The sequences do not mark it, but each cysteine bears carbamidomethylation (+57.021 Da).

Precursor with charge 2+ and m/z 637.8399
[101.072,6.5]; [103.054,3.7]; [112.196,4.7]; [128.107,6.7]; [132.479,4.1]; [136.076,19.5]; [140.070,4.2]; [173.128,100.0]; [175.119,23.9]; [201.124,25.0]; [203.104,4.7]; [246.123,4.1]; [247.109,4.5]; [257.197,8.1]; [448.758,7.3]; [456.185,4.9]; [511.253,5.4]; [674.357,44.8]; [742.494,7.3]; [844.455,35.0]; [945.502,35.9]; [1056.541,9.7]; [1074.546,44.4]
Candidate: TVETGLSNQAVR (fairly confident, 90%)
Mods: none
Chemical formula: C52H91N17O20
Precursor error: +2.1 ppm
Stretches of unproven order: T1-V2, G5-L6, S7-V11
Identified fragments: 173.128 -> a2, 674.357 -> y6, 1074.546 -> y10, 945.502 -> y9, 844.455 -> y8, 201.124 -> b2, 175.119 -> y1, 1056.541 -> y10-H2O, 101.072 -> Imm-Q

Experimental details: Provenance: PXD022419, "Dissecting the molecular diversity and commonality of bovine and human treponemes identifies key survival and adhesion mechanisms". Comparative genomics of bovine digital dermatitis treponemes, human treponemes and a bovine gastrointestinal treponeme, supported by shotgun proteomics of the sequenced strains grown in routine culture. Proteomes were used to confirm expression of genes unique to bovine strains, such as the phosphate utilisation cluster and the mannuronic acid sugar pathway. The sample: organism: Treponema pedis; material: cell pellet. Digestion enzyme: trypsin. Source instrument: Q Exactive.